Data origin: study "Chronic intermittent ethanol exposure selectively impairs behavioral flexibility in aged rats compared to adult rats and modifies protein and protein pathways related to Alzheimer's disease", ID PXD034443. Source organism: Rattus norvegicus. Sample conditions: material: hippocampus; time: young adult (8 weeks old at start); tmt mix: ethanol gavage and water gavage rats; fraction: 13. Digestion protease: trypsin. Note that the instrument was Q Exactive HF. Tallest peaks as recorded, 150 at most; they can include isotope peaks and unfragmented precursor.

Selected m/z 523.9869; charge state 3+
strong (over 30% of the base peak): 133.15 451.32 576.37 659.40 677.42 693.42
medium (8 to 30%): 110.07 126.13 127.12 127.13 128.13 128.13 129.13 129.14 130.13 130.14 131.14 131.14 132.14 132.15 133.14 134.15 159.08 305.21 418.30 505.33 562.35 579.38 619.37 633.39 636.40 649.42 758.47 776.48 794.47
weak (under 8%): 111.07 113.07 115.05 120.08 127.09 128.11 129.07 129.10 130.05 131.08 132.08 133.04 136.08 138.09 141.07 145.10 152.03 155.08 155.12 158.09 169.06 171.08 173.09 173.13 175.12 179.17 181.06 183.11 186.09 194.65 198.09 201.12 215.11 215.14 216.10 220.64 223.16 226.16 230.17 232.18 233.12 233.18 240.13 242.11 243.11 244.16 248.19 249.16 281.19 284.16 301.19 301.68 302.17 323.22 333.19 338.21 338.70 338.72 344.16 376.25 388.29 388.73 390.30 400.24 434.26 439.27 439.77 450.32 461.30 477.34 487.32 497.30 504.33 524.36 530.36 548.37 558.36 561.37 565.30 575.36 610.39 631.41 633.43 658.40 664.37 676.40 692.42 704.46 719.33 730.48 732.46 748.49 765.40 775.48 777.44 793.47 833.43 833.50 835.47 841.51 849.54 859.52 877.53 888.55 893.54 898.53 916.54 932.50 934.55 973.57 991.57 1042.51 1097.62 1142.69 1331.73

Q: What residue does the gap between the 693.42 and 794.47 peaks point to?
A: They sit 101.05 apart, and that matches threonine (T) (residue mass 101.05).

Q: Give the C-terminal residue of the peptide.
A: Lysine, written K.

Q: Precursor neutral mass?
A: 1568.939 Da, i.e. (m/z − 1.00728) × 3.

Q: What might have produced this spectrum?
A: (+304.21)-LSATVTGGQK(+304.21)
P(correct): 0.99
Alternative assignments: none in contention

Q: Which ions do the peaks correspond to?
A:
  115.05 int GG
  126.13 reporter
  127.12 reporter
  127.13 reporter
  128.13 reporter
  128.13 reporter
  129.13 reporter
  129.14 reporter
  130.13 reporter
  130.14 reporter
  131.08 int SA-CO
  131.14 reporter
  131.14 reporter
  132.14 reporter
  132.15 reporter
  133.14 reporter
  133.15 reporter
  134.15 reporter
  141.07 int SA-H2O
  145.10 int AT-CO
  155.08 int AT-H2O
  158.09 int GQ-CO
  159.08 int SA
  173.09 int AT
  173.13 int TV-CO
  183.11 int TV-H2O
  186.09 int GQ
  198.09 int TGG-H2O
  201.12 int TV
  216.10 int TGG
  226.16 y1++
  243.11 int GGQ
  284.16 int TVT-H2O
  302.17 int TVT
  305.21 cleaved tag
  338.70 y4-NH3++
  344.16 int TGGQ
  388.73 y5-H2O++
  390.30 a1+
  418.30 b1+
  451.32 y1+
  477.34 a2+
  487.32 b2-H2O+
  505.33 b2+
  548.37 a3+
  558.36 b3-H2O+
  561.37 y2-H2O+
  562.35 y2-NH3+
  576.37 b3+
  579.38 y2+
  619.37 y3-NH3+
  636.40 y3+
  649.42 a4+
  659.40 b4-H2O+
  676.40 y4-NH3+
  677.42 b4+
  693.42 y4+
  748.49 a5+
  758.47 b5-H2O+
  776.48 b5+
  777.44 y5-NH3+
  794.47 y5+
  849.54 a6+
  859.52 b6-H2O+
  877.53 b6+
  893.54 y6+
  916.54 b7-H2O+
  934.55 b7+
  973.57 b8-H2O+
  991.57 b8+

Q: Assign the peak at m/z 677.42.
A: mz=677.42; ion=b4+; description=the first 4 residues (LSAT), charge 1+

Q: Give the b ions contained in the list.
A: b1, b2, b3, b4, b5, b6, b7 and b8.

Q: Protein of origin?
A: Myelin proteolipid protein (Plp1, P60203), residues 113 to 122 (shared; other genes: 3).

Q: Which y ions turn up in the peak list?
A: y1, y2, y3, y4, y5 and y6.